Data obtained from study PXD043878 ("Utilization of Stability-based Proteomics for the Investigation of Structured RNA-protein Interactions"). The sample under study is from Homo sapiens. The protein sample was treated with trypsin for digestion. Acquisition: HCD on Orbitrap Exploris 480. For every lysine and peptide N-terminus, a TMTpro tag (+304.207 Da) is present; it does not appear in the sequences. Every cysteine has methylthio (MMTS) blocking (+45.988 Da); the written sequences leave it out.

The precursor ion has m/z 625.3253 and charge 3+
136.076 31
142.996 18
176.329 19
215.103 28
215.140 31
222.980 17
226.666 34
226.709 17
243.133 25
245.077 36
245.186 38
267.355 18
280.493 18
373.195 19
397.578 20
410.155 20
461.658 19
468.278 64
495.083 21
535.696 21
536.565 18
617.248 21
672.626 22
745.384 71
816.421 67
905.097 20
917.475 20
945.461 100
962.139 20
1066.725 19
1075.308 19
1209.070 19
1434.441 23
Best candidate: YYGGAEVVDEIELL
ID confidence: 90%
PTMs: only the fixed ones; Formula: C80[13C]7H133N15[15N]2O28; Monoisotopic mass: 1872.9682 Da; Precursor error: -7.5 ppm; Share of listed intensity explained: 41%; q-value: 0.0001; Protein match: Serine hydroxymethyltransferase, mitochondrial (SHMT2, P34897); Residues: 105-118; Neutral mass: 1872.954 Da
Ions assigned: 136.076: imm Y | 245.186: y2 | 468.278: b1 | 745.384: b4 | 816.421: b5 | 917.475: a6 | 945.461: b6